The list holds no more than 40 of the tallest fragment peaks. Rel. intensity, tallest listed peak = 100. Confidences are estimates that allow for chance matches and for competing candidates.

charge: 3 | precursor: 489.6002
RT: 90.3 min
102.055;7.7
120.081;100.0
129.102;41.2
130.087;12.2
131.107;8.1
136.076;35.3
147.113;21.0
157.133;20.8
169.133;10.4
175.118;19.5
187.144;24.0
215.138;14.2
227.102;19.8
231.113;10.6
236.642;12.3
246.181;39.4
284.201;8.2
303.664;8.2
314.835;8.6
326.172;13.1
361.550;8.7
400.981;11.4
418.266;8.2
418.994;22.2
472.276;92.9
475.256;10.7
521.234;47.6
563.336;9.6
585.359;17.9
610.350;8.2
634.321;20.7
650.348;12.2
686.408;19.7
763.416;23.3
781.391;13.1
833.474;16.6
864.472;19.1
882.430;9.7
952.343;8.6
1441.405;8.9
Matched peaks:
ion	m/z
imm(F)	120.081
y4	472.276
b4	521.234
y1-H2O	129.102
y2	246.181
imm(Y)	136.076
internal-TI-CO	187.144
y1	147.113
b5	634.321
internal-PE	227.102
y6	686.408
y5	585.359
y7	833.474
internal-TI	215.138
b6	781.391
internal-PEV	326.172
y4^2	236.642
y1-NH3	130.087
b7	882.430
imm(E)	102.055
Proposed peptide: KYNDIFTIPEVK
Confidence: 0.99
Other candidates: none in contention
Formula: C69H107N15O20 | Calculated monoisotopic mass: 1465.7817 Da | Intensity explained: 70% | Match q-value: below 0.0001 | Observed mass: 1465.779 Da | Residues whose order the peaks leave open: K1-D4, P9-E10

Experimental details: The sample was sourced from Bacillus atrophaeus ATCC 9372. Experimental condition: strain: ATCC 9372; material: spores; extract: SDS-PAGE single band, trypsin digest. For digestion, trypsin was used. Measurements were performed with Q Exactive HF as the instrument.